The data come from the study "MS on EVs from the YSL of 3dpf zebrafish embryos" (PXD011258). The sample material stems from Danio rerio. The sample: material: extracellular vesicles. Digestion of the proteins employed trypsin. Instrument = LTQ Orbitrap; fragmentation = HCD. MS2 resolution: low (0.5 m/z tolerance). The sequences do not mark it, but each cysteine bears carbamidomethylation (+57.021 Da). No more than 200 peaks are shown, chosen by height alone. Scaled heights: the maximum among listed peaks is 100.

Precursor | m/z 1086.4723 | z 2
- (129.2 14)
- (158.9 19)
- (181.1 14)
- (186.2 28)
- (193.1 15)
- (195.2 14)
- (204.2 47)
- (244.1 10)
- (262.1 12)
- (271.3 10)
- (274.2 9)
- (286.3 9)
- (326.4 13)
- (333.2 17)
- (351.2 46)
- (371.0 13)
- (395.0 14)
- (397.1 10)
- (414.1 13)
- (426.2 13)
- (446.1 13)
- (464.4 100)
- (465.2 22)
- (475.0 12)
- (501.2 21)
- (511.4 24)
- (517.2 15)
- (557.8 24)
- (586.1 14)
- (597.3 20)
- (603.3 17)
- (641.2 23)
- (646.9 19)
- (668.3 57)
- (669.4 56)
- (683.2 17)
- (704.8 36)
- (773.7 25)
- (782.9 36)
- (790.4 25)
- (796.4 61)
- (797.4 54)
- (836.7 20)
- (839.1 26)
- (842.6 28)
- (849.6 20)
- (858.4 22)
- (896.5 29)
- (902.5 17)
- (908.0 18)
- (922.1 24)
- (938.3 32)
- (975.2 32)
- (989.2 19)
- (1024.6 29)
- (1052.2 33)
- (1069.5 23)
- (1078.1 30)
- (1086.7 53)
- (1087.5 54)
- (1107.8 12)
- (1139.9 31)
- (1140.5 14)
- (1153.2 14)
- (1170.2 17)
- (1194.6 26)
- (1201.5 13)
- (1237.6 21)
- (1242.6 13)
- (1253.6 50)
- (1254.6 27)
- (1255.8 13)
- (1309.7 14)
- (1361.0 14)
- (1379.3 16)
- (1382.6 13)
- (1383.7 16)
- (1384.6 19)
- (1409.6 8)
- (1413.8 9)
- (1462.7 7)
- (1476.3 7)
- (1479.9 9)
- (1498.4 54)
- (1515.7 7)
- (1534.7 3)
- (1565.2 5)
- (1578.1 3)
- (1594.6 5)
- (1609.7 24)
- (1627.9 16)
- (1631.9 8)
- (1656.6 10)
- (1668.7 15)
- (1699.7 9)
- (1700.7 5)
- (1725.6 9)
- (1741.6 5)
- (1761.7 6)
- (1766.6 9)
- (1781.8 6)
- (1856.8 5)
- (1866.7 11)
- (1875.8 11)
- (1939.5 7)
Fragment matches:
m/z 129.2: y1-H2O
m/z 186.2: y2-H2O
m/z 204.2: y2
m/z 333.2: y3-H2O
m/z 351.2: y3
m/z 414.1: b5-H2O
m/z 464.4: y4
m/z 465.2: y4 isotope
m/z 668.3: y6
m/z 790.4: b8
m/z 796.4: y7
m/z 1024.6: y9
m/z 1253.6: y11
m/z 1254.6: y11 isotope
m/z 1382.6: y12
m/z 1609.7: y14-NH3
Peptide: SAGTDNEDENDEVQGFLFGK
Confidence: confident, 99%
Could also be: none
PTMs: none
Chemical formula: C91H134N24O38
Precursor mass error: +0.4 ppm
Intensity explained: 27%
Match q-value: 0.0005
Precursor neutral mass: 2170.930 Da
Order not shown by the fragments: S1-D8, N10-D11, E12-V13, G15-F16, G19-K20